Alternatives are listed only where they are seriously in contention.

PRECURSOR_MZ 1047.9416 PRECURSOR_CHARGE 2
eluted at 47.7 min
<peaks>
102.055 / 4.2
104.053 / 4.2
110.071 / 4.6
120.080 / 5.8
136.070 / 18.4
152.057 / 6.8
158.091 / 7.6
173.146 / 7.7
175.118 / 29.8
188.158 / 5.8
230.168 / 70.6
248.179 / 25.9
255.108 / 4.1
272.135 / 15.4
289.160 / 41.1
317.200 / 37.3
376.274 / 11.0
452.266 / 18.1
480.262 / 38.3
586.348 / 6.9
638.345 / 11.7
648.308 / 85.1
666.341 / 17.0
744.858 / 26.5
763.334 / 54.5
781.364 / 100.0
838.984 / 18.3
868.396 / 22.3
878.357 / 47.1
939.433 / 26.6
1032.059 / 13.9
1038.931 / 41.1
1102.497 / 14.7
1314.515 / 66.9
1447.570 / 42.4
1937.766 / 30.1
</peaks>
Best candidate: [TMT6plex]-SYWDSAYDDDVMENR
P(correct): 0.99
Chemical formula: C87[13C]4H128N21[15N]O33S | Precursor mass error: -7.3 ppm | Intensity explained: 81% | Cleavages seen: 12 of 14 | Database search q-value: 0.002 | From protein: Sorting nexin-17 (SNX17, Q15036) | Location: 204-218 | Organism: Homo sapiens | Measured neutral mass: 2093.869 Da | Order not fixed by the main ion series: V11-E13
Peaks accounted for: 102.055 [imm(E)], 104.053 [imm(M)], 158.091 [y(1)-17], 175.118 [y(1)], 230.168 [cleaved tag], 272.135 [y(2)-17], 289.160 [y(2)], 317.200 [b(1)], 452.266 [a(2)], 480.262 [b(2)], 638.345 [a(3)], 648.308 [y(5)], 666.341 [b(3)], 763.334 [y(6)], 781.364 [b(4)], 868.396 [b(5)], 878.357 [y(7)], 939.433 [b(6)], 1038.931 [prec-18^2+], 1102.497 [b(7)], 1314.515 [y(11)], 1447.570 [b(10)]

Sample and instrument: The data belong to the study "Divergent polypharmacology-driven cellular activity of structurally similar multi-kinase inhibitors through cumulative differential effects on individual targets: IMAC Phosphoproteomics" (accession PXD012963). Sampled organism(s): Homo sapiens. Conditions of this sample: strain: NCI-H1155; material: cells; health: lung cancer cell line; dose: 1 µM; time: 3 h; extract: IMAC phosphopeptide enrichment; tmt channels: DMSO vehicle, foretinib, cabozantinib (duplicates each). Proteins were subjected to digestion with trypsin. The peptides were measured on Q Exactive.